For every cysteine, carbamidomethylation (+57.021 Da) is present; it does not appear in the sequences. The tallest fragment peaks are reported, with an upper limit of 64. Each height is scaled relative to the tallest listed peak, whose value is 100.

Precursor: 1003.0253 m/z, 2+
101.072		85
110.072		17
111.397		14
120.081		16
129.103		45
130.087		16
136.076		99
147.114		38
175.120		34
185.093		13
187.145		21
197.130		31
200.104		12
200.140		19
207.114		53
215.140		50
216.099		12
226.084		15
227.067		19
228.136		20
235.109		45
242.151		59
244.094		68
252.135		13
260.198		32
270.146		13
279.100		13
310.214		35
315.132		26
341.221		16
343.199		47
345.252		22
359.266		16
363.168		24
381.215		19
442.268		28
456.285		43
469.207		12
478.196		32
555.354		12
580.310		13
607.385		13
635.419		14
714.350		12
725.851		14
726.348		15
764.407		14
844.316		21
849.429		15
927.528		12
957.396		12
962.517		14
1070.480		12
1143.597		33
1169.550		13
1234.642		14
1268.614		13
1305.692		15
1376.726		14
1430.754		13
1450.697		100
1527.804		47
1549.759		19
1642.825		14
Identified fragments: 147.11 -> y1 +K, 381.22 -> y3 +YA, 607.39 -> y5 +LL, 1450.70 -> y12, 725.85 -> y12²⁺, 1549.76 -> y13 +V, 215.14 -> b2 +IT, 456.29 -> b4 +LQ, 555.35 -> b5 +V, 129.10 -> y1-H2O, 130.09 -> y1-NH3, 200.14 -> y2-H2O, 197.13 -> b2-H2O, 310.21 -> b3-H2O, 187.15 -> a2, 341.22 -> int. LQV, 343.20 -> int. TLQ, 442.27 -> int. TLQV, 469.21 -> int. PNQE, 101.07 -> Q immonium, 136.08 -> Y immonium, 726.35 -> y12²⁺ 13C
Candidate sequences:
1) ITLQVPNQEEMDLLYAK - probable
PTMs: none
Calculated mass: 2004.0238 Da
Precursor mass error: +6.1 ppm
Intensity explained: 46%
Backbone bonds with an ion: 6 of 16
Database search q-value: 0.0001
Organism: Candida albicans
Precursor neutral mass: 2004.036 Da
Residues whose order the peaks leave open: I1-T2, L3-Q4, P6-D12, Y15-A16

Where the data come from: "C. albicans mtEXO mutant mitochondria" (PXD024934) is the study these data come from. Origin (species): Candida albicans. Experimental condition: material: isolated mitochondria; extract: FASP trypsin digest. Proteins were subjected to digestion with trypsin. The instrument in this experiment was LTQ Orbitrap Elite; ions were fragmented by HCD.